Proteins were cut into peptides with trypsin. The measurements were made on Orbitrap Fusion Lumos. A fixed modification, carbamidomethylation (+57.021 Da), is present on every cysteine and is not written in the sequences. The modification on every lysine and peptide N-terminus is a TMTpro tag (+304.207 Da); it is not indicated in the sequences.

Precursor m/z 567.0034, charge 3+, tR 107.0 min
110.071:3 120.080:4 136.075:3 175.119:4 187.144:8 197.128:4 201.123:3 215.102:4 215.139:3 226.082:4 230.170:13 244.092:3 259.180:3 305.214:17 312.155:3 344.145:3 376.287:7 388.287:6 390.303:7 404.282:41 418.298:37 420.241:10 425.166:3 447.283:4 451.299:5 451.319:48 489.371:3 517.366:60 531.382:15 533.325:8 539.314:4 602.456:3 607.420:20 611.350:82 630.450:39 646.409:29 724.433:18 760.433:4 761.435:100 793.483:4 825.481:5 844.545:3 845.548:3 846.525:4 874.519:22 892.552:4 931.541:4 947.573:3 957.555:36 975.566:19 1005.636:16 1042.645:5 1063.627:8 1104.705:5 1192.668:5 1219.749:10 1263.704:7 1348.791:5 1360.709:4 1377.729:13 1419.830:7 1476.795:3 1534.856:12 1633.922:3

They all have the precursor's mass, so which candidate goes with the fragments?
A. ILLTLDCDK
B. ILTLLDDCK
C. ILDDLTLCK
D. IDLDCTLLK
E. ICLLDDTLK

C, i.e. ILDDLTLCK. Matched ions (b and y): 3 for A, 4 for B, 10 for C, 5 for D and 2 for E.

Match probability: 99%
Fragment assignments:
451.319: y1
611.350: y2
724.433: y3
825.481: y4
418.298: b1
531.382: b2
646.409: b3
761.435: b4
874.519: b5
975.566: b6
957.555: b6-H2O
390.303: a1
846.525: a5
947.573: a6
187.144: internal LT-CO
197.128: internal LT-H2O
215.139: internal LT
344.145: internal LDD
305.214: tag ion